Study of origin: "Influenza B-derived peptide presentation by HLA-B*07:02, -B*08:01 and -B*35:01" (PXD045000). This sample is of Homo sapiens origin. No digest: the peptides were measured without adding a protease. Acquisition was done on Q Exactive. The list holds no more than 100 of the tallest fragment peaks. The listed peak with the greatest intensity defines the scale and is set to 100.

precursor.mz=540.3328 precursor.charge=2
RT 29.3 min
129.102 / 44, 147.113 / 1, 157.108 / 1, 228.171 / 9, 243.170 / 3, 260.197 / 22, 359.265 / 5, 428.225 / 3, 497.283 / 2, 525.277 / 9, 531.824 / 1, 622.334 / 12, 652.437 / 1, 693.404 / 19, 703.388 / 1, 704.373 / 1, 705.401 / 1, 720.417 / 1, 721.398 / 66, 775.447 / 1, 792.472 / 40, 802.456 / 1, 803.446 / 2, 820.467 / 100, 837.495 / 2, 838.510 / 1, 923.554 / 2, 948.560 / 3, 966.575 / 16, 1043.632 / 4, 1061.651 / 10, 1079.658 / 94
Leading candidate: RPSSPPVVKL
Probability: 99%
PTMs: none; Monoisotopic mass: 1078.6499 Da; Error: +1.1 ppm; Bond coverage: 7 of 9; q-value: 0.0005; From protein: Sphingosine-1-phosphate phosphatase 2 (SGPP2, Q8IWX5); Order not shown by the fragments: P2-S4
Fragment assignments:
b8: 820.467
precursor: 1079.658
b7: 721.398
a8: 792.472
y2: 260.197
a7: 693.404
b6: 622.334
b5: 525.277
int(VK): 228.171
y3: 359.265
y2-NH3: 243.170
b4: 428.225
b9: 948.560
b8-NH3: 803.446
y9: 923.554
a5: 497.283
b8-H2O: 802.456
precursor-NH3++: 531.824
y6: 652.437
b7-NH3: 704.373
b7-H2O: 703.388